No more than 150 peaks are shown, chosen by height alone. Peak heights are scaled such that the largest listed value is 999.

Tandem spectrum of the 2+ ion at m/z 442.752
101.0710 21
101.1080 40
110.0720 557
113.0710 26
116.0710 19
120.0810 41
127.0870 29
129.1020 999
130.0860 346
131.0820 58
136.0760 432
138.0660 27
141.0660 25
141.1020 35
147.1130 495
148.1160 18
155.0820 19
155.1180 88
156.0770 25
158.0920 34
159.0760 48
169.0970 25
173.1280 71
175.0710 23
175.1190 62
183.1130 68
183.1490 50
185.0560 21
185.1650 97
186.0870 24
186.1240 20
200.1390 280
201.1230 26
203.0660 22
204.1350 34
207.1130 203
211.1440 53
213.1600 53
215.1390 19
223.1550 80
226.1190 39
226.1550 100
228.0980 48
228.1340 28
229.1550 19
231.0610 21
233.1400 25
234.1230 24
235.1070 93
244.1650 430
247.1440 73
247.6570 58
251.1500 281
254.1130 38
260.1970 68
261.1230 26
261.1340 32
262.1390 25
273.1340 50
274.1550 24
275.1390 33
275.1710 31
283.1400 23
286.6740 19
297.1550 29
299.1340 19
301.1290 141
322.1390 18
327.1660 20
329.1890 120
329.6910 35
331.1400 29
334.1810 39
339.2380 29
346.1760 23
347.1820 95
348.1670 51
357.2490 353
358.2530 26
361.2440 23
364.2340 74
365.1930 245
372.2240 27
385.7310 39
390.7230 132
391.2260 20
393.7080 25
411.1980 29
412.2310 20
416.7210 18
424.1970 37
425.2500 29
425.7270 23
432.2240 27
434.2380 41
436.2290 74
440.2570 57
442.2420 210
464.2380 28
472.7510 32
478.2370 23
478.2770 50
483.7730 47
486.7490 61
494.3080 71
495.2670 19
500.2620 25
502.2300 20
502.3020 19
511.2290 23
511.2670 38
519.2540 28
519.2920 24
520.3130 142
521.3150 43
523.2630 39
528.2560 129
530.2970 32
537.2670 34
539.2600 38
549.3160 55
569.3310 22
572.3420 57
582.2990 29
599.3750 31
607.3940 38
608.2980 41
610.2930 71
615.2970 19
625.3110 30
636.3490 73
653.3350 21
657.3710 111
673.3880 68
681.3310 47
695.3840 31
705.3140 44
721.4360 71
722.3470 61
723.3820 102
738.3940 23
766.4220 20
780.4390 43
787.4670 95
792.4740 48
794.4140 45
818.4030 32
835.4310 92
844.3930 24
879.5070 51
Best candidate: NLHYPLK
Estimated probability: 0.99
Could also be: none
Mods: none | Elemental formula: C42H65N11O10 | Share of listed intensity explained: 45% | Bond coverage: 6 of 6 | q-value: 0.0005 | Precursor neutral mass: 883.489 Da | Termini: one end was not made by the enzyme
Peak assignments: 101.1080 = imm K, 110.0720 = imm H, 129.1020 = y1-H2O, 130.0860 = y1-NH3, 136.0760 = imm Y, 147.1130 = y1, 148.1160 = y1 M+1, 200.1390 = a2, 228.1340 = b2, 260.1970 = y2, 329.1890 = y5++, 329.6910 = y5++ M+1, 339.2380 = y3-H2O, 347.1820 = b3-H2O, 348.1670 = b3-NH3, 357.2490 = y3, 358.2530 = y3 M+1, 365.1930 = b3, 385.7310 = y6++, 434.2380 = p-NH3++, 500.2620 = a4, 502.3020 = y4-H2O, 511.2290 = b4-NH3, 511.2670 = int(LHYP), 520.3130 = y4, 521.3150 = y4 M+1, 528.2560 = b4, 625.3110 = b5, 657.3710 = y5, 738.3940 = b6

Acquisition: The peptides come from proteins digested with trypsin. Instrument | Q Exactive HF-X.